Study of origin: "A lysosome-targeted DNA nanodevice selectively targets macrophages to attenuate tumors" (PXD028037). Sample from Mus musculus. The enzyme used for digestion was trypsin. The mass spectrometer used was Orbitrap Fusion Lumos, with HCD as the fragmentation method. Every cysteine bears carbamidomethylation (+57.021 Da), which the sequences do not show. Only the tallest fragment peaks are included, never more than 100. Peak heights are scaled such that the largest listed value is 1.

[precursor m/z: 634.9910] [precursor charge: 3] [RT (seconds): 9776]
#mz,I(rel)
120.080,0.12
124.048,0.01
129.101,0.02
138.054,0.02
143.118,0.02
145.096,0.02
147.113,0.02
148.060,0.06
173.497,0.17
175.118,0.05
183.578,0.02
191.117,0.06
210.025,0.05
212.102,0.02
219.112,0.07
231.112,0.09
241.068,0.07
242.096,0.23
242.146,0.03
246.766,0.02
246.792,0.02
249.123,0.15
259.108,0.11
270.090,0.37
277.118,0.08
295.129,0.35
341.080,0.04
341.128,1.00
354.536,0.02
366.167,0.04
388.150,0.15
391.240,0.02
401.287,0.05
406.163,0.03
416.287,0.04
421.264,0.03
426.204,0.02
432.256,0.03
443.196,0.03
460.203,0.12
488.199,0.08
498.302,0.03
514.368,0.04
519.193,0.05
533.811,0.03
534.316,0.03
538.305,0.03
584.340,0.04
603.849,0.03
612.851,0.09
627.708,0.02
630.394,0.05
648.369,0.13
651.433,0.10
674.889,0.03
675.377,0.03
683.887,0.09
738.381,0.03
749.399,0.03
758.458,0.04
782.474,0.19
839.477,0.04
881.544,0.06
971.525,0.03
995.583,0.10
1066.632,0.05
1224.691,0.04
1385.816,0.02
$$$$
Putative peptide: EFEMAAGTANVMHLLIR
Match confidence: 99%
PTMs: none | Calculated monoisotopic mass: 1901.9492 Da | Precursor error: +1.0 ppm | Matched intensity: 36% | Backbone bonds with an ion: 14 of 16 | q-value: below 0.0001 | Source protein: Rho GTPase-activating protein 18 (Arhgap18, Q8K0Q5) | Measured neutral mass: 1901.951 Da | Residues whose order the peaks leave open: E1-F2
Marked peaks:
y1 175.118
y3 401.287
y4 514.368
y5 651.433
y6 782.474
y7 881.544
y8 995.583
y8++ 498.302
y9 1066.632
y9++ 533.811
y10++ 584.340
y11 1224.691
y11++ 612.851
y12++ 648.369
y13++ 683.887
y14++ 749.399
b2 277.118
b3 406.163
y11-H2O++ 603.849
y13-H2O++ 674.889
y13-NH3++ 675.377
b2-H2O 259.108
b3-H2O 388.150
b4-H2O 519.193
a2 249.123
immonium F 120.080
y9++ iso1 534.316